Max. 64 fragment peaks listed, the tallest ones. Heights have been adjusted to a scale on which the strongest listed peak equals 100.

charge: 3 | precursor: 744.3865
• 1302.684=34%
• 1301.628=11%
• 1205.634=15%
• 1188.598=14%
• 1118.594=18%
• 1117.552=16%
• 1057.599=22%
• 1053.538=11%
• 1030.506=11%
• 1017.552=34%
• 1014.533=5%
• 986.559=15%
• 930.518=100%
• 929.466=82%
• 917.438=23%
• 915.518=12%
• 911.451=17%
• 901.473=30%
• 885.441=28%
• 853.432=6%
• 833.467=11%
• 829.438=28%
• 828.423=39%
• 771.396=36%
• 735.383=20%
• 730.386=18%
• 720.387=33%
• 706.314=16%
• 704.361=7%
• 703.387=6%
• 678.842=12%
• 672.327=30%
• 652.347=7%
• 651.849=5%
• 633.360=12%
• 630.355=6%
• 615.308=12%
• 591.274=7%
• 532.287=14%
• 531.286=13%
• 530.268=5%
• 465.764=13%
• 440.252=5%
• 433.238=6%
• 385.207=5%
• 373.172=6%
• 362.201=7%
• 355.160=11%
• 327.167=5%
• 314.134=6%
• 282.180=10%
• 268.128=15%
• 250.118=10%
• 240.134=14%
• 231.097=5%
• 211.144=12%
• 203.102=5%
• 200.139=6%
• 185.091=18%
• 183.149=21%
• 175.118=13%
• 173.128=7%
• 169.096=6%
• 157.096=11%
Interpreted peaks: 362.201 (y3 +SQK), 433.238 (y4 +A), 633.360 (y6 +SL), 720.387 (y7 +S), 833.467 (y8 +I), 930.518 (y9 +P), 465.764 (y9^2), 1017.552 (y10 +S), 1118.594 (y11 +T), 1205.634 (y12 +S), 1302.684 (y13 +P), 651.849 (y13^2), 615.308 (b5), 672.327 (b6 +G), 771.396 (b7 +V), 828.423 (b8 +G), 929.466 (b9 +T), 1301.628 (b13), 1188.598 (y12-NH3), 911.451 (b9-H2O), 901.473 (a9), 157.096 (internal GV), 183.149 (internal PI-CO), 185.091 (internal PS), 211.144 (internal PI), 373.172 (internal SEGV), 385.207 (internal SPIS), 652.347 (y13^2 iso1)
Best hit: RIESEGVGTPSTSPISSLASQK
How sure: secure, 99%
Mods: none
Calculated monoisotopic mass: 2230.1441 Da
Mass error: -2.9 ppm
Intensity explained: 60%
Backbone bonds with an ion: 14 of 21
Organism: Saccharomyces cerevisiae
Neutral mass: 2230.138 Da
Residues whose order the peaks leave open: R1-E5, S17-L18, S20-K22

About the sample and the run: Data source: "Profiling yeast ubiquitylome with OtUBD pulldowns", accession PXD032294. This one is from Saccharomyces cerevisiae. Conditions of this sample: material: whole cell lysate, affinity pulldown eluate; medium: YPD; time: mid-exponential phase. The digesting enzyme was trypsin. Instrument of acquisition: Q Exactive.